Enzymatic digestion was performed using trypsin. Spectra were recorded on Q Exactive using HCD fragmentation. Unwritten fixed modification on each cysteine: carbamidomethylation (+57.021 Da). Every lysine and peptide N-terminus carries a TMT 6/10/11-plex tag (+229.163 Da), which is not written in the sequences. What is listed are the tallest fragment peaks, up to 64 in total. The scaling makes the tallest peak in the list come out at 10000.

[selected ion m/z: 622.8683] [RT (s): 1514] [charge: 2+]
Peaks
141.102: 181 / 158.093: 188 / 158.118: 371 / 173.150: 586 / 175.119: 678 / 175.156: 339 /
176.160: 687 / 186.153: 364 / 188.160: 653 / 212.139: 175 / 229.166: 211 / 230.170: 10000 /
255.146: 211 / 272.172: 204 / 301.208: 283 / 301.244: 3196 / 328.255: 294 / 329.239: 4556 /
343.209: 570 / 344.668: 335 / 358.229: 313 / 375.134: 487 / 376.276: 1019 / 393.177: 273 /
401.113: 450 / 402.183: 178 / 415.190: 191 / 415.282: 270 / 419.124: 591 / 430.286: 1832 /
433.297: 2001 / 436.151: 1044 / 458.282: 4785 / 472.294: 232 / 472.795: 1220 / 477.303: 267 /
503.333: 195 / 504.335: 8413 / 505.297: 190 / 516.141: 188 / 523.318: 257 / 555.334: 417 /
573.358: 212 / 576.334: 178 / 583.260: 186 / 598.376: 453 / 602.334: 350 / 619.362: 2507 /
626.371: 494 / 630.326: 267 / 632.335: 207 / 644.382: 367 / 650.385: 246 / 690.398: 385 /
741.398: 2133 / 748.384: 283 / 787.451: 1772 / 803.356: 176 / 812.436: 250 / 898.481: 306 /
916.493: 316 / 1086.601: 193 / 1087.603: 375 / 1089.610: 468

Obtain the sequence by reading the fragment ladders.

The precursor m/z of 622.8683 at charge 2+ translates to a neutral mass of 1243.722 Da.

y series (read from the C-terminus; start 19.018, water plus a proton):
y1 376.276: +357.258 = K(+229.16)
y2 433.297: +57.021 = G
y3 504.335: +71.038 = A
y4 619.362: +115.027 = perhaps D
y5 690.398: +71.036 = A
y6 787.451: +97.053 = P
y7 916.493: +129.042 = E
Going from the last y ion to the whole peptide (MH+): 328.24 = V with the terminal +229.16

In the b series, reading runs from the N-terminus and begins at a proton (1.007):
b1 329.239: +328.232 = V with the terminal +229.16
b2 458.282: +129.043 = E
b3 555.334: +97.052 = P
b4 626.371: +71.037 = A
b5 741.398: +115.027 = perhaps D
b6 812.436: +71.038 = A
Spacing between the final b ion and MH+ minus water: 414.28 = tentatively G + K(+229.16), order unknown

What the steps support is VEPA[115.027 Da]AGK; they leave the rest open.

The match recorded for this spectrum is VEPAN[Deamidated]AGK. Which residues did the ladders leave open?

N[Deamidated] weighs 115.027, for the gap of 115.027.
Calculated mass 1243.718 Da; observed 1243.722 Da.

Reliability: firm
Fragment matches: 376.276 y1, 433.297 y2, 504.335 y3, 619.362 y4, 690.398 y5, 787.451 y6, 916.493 y7, 329.239 b1, 458.282 b2, 555.334 b3, 626.371 b4, 741.398 b5, 812.436 b6, 602.334 y4-NH3, 898.481 y7-H2O, 301.244 a1, 430.286 a2, 598.376 a4, 230.170 cleaved tag